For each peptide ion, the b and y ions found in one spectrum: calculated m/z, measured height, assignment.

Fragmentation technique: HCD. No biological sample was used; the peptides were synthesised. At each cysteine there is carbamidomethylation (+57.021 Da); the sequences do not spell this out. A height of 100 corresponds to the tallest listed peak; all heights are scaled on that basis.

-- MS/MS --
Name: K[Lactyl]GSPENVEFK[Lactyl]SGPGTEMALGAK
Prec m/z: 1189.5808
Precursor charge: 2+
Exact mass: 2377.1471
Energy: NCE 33
"peak_mz","Relative intensity","ion"
"147.113","26","y1+"
"218.150","100","y2+"
"258.145","31","b2+"
"275.171","37","y3+"
"345.177","48","b3+"
"388.255","24","y4+"
"459.293","22","y5+"
"590.333","17","y6+"
"719.376","24","y7+"
"784.384","21","b7+"
"974.498","48","y10+"
"1017.496","16","y19++"
"1031.519","80","y11+"
"1118.551","81","y12+"
"1318.667","54","y13+"
"1465.736","42","y14+"
"1594.778","44","y15+"

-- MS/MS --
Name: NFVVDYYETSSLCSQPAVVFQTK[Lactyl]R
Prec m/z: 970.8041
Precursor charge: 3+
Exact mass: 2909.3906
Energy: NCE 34
"peak_mz","Relative intensity","ion"
"175.119","19","y1+"
"262.119","24","b2+"
"361.187","26","b3+"
"375.235","14","y2+"
"460.255","3","b4+"
"476.283","10","y3+"
"559.322","4","y9++"
"575.282","3","b5+"
"604.341","9","y4+"
"738.346","5","b6+"
"751.410","30","y5+"
"850.478","32","y6+"
"901.409","4","b7+"
"949.547","17","y7+"
"1020.584","10","y8+"
"1030.452","4","b8+"
"1117.636","100","y9+"
"1131.499","2","b9+"
"1245.695","3","y10+"
"1332.727","9","y11+"

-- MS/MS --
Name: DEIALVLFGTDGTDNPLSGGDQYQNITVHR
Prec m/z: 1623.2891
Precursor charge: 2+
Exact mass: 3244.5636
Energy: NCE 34
"peak_mz","Relative intensity","ion"
"175.119","21","y1+"
"245.077","27","b2+"
"312.178","28","y2+"
"358.161","60","b3+"
"411.246","10","y3+"
"429.198","100","b4+"
"512.294","38","y4+"
"542.282","68","b5+"
"625.378","9","y5+"
"641.350","48","b6+"
"739.421","9","y6+"
"754.435","7","b7+"
"867.480","13","y7+"
"1030.543","10","y8+"
"1158.601","28","y9+"
"1330.650","9","y11+"
"1387.671","22","y12+"
"1474.703","23","y13+"
"1684.840","21","y15+"

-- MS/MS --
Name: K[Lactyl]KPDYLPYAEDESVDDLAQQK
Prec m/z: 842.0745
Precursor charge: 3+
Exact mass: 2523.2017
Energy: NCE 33
"peak_mz","Relative intensity","ion"
"147.113","97","y1+"
"275.171","41","y2+"
"329.218","61","b2+"
"403.230","31","y3+"
"474.267","87","y4+"
"587.351","52","y5+"
"702.378","46","y6+"
"817.445","100","b6+"
"916.473","37","y8+"
"1003.505","88","y9+"
"1061.497","32","b18++"
"1447.655","33","y13+"

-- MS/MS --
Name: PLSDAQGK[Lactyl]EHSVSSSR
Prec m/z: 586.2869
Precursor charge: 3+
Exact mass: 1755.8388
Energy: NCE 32
"peak_mz","Relative intensity","ion"
"175.095","1","y3++"
"175.119","10","y1+"
"211.144","40","b2+"
"262.151","4","y2+"
"298.176","10","b3+"
"349.183","6","y3+"
"380.191","9","y7++"
"413.203","9","b4+"
"436.215","23","y4+"
"444.712","2","y8++"
"484.240","3","b5+"
"499.743","1","b9++"
"535.283","8","y5+"
"544.770","5","y9++"
"573.281","23","y10++"
"611.789","1","b11++"
"612.299","2","b6+"
"622.315","23","y6+"
"637.310","7","y11++"
"661.323","1","b12++"
"669.320","2","b7+"
"672.829","30","y12++"
"704.839","1","b13++"
"730.342","15","y13++"
"759.374","21","y7+"
"773.858","100","y14++"
"791.871","1","b15++"
"830.400","36","y15++"
"869.436","1","b8+"
"888.417","14","y8+"
"998.479","1","b9+"
"1088.533","4","y9+"
"1135.538","1","b10+"
"1145.555","12","y10+"
"1273.613","1","y11+"
"1344.650","1","y12+"
"1459.677","1","y13+"

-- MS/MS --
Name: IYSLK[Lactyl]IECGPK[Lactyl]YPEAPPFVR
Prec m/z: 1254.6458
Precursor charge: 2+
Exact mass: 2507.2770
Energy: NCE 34
"peak_mz","Relative intensity","ion"
"175.119","32","y1+"
"277.155","17","b2+"
"364.187","26","b3+"
"477.271","6","b4+"
"518.309","8","y4+"
"615.361","85","y5+"
"686.398","45","y6+"
"790.471","8","b6+"
"912.494","100","y8+"
"1075.557","20","y9+"
"1372.726","39","y11+"
"1429.747","41","y12+"

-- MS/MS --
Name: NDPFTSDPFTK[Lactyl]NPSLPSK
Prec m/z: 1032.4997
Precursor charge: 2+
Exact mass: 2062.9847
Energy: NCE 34
"peak_mz","Relative intensity","ion"
"147.113","23","y1+"
"230.077","10","b2+"
"234.145","29","y2+"
"327.130","24","b3+"
"331.198","100","y3+"
"575.246","8","b5+"
"628.366","57","y6+"
"742.409","22","y7+"
"1287.694","31","y11+"
"1402.721","8","y12+"
"1489.753","12","y13+"

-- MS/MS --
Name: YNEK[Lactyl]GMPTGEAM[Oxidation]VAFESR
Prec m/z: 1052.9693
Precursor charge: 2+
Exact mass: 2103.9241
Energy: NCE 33
"peak_mz","Relative intensity","ion"
"175.119","53","y1+"
"262.151","23","y2+"
"407.156","19","b3+"
"664.294","27","b5+"
"1310.604","100","y12+"
"1498.667","33","y14+"

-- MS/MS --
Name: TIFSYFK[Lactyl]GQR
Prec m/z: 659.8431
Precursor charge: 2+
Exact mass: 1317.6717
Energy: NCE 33
"peak_mz","Relative intensity","ion"
"175.119","9","y1+"
"215.139","31","b2+"
"303.178","2","y2+"
"354.195","1","y5++"
"360.199","17","y3+"
"362.207","3","b3+"
"435.727","5","y6++"
"449.239","1","b4+"
"552.777","1","y8++"
"560.315","16","y4+"
"612.303","1","b5+"
"707.383","29","y5+"
"870.447","26","y6+"
"957.479","53","y7+"
"1104.547","100","y8+"
"1217.631","1","y9+"

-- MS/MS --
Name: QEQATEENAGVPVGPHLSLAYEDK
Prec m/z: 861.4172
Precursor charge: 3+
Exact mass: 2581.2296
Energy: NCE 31
"peak_mz","Relative intensity","ion"
"147.113","30","y1+"
"258.108","65","b2+"
"262.140","31","y2+"
"313.145","3","y5++"
"386.167","24","b3+"
"391.182","5","y3+"
"457.204","19","b4+"
"538.275","4","y9++"
"554.246","18","y4+"
"558.252","1","b5+"
"586.801","12","y10++"
"615.312","31","y11++"
"625.283","9","y5+"
"664.846","4","y12++"
"713.372","100","y13++"
"738.367","5","y6+"
"791.417","14","y15++"
"816.337","5","b7+"
"825.399","36","y7+"
"826.936","8","y16++"
"883.957","6","y17++"
"938.483","13","y8+"
"948.479","11","y18++"
"1013.000","4","y19++"
"1058.438","7","b10+"
"1063.524","5","y20++"
"1075.542","7","y9+"
"1096.535","5","b21++"
"1099.042","2","y21++"
"1163.072","7","y22++"
"1172.595","4","y10+"
"1229.616","22","y11+"
"1328.684","3","y12+"
"1410.650","3","b14+"
"1425.737","82","y13+"
"1581.827","2","y15+"
"1652.864","1","y16+"
"1844.877","1","b18+"